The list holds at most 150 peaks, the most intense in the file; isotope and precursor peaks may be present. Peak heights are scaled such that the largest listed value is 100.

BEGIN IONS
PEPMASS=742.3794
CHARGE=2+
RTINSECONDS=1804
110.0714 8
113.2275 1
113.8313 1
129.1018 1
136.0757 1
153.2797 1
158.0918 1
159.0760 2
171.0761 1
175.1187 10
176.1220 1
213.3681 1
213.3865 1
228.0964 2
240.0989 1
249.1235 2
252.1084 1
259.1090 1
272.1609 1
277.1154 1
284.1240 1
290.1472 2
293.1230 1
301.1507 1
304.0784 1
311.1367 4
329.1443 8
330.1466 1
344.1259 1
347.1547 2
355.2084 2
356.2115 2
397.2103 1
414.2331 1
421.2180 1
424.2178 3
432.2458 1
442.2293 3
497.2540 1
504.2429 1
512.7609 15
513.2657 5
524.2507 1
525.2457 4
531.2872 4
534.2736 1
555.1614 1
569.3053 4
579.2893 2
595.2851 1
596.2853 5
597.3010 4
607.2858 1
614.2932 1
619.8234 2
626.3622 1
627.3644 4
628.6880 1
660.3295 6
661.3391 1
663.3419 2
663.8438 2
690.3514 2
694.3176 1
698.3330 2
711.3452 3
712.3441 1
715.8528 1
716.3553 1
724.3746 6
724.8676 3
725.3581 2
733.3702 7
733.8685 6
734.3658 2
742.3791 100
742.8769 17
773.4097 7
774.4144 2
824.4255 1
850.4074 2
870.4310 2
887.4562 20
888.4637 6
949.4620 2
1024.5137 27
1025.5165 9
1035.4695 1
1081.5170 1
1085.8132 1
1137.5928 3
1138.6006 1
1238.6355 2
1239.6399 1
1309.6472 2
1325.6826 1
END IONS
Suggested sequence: GTSTIHNIEQIDR - 99%
Modified residues: none; Chemical formula: C61H102N20O23; Error: +1.1 ppm; Intensity explained: 79%; Order not shown by the fragments: G1-T2
Ions assigned:
  110.0714 imm. H
  158.0918 y1-NH3
  159.0760 b2
  175.1187 y1
  176.1220 y1 iso1
  228.0964 b3-H2O
  252.1084 HN internal
  290.1472 y2
  329.1443 b4-H2O
  330.1466 b4-H2O iso1
  347.1547 b4
  442.2293 b5-H2O
  504.2429 y8-NH3 2+
  512.7609 y8 2+
  513.2657 y8 2+ iso1
  531.2872 y4
  569.3053 y9 2+
  579.2893 b6-H2O
  597.3010 b6
  619.8234 y10 2+
  660.3295 y5
  661.3391 y5 iso1
  663.3419 y11 2+
  663.8438 y11 2+ iso1
  694.3176 b7-NH3
  711.3452 b7
  712.3441 b7 iso1
  733.3702 p-H2O 2+
  733.8685 p-H2O 2+ iso1
  734.3658 p-H2O 2+ iso2
  742.3791 p 2+
  742.8769 p 2+ iso1
  773.4097 y6
  774.4144 y6 iso1
  824.4255 b8
  870.4310 y7-NH3
  887.4562 y7
  888.4637 y7 iso1
  1024.5137 y8
  1025.5165 y8 iso1
  1081.5170 b10
  1137.5928 y9
  1138.6006 y9 iso1
  1238.6355 y10
  1239.6399 y10 iso1
  1309.6472 b12
  1325.6826 y11

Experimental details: Taxonomy: Maribacter sp. MAR_2009_72. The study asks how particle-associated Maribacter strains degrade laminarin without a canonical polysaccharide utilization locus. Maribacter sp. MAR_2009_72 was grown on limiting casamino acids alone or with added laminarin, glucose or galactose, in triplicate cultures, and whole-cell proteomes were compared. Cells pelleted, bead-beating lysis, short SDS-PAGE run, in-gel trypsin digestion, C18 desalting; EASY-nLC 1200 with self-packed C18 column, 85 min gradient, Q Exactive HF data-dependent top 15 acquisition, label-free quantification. Peptides were produced with trypsin as the protease. Acquired on Q Exactive HF with HCD.